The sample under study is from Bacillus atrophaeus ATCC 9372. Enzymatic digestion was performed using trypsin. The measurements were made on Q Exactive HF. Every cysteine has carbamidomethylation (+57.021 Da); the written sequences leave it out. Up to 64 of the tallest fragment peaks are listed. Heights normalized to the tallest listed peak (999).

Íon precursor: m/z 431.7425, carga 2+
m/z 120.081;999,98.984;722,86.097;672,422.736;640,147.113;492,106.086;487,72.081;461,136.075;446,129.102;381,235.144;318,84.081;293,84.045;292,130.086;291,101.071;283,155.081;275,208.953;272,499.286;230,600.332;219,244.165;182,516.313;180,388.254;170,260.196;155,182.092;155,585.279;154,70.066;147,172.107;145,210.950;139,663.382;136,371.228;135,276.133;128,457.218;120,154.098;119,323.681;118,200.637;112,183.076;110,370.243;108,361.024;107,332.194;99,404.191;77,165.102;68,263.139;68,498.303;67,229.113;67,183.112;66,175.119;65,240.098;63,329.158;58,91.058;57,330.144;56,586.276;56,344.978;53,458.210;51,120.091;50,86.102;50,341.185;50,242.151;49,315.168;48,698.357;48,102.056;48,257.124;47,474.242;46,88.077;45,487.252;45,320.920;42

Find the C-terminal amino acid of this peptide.
K, that is, lysine.

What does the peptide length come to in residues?
Residues: 7.

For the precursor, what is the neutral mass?
The value is 861.470 Da, the product of (m/z − 1.00728) and 2.

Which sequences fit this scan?
QAFQQLK
Assignment confidence: near certain, 99%
Not ruled out: none in contention

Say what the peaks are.
m/z 120.08: imm F
m/z 86.10: imm L/I
m/z 422.74: p-H2O 2+
m/z 147.11: y1
m/z 129.10: y1-H2O
m/z 84.08: imm K-NH3
m/z 84.05: imm Q-NH3
m/z 130.09: y1-NH3
m/z 101.07: a1
m/z 499.29: y4-NH3
m/z 516.31: y4
m/z 388.25: y3
m/z 260.20: y2
m/z 182.09: b2-H2O
m/z 585.28: b5-H2O
m/z 172.11: a2
m/z 663.38: y5
m/z 371.23: y3-NH3
m/z 276.13: FQ internal
m/z 457.22: b4-H2O
m/z 323.68: y5-NH3 2+
m/z 183.08: b2-NH3
m/z 370.24: y3-H2O
m/z 332.19: y5 2+
m/z 404.19: FQQ internal
m/z 498.30: y4-H2O
m/z 329.16: b3-H2O
m/z 330.14: b3-NH3
m/z 242.15: QL internal
m/z 698.36: b6-H2O
m/z 257.12: QQ internal

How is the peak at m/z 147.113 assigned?
m/z 147.113 corresponds to y1, i.e. the last residue (K), charge 1+.

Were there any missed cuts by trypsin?
Missed sites: 0.

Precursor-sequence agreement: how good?
That is an error of -0.5 ppm, since the calculated m/z is 431.7427.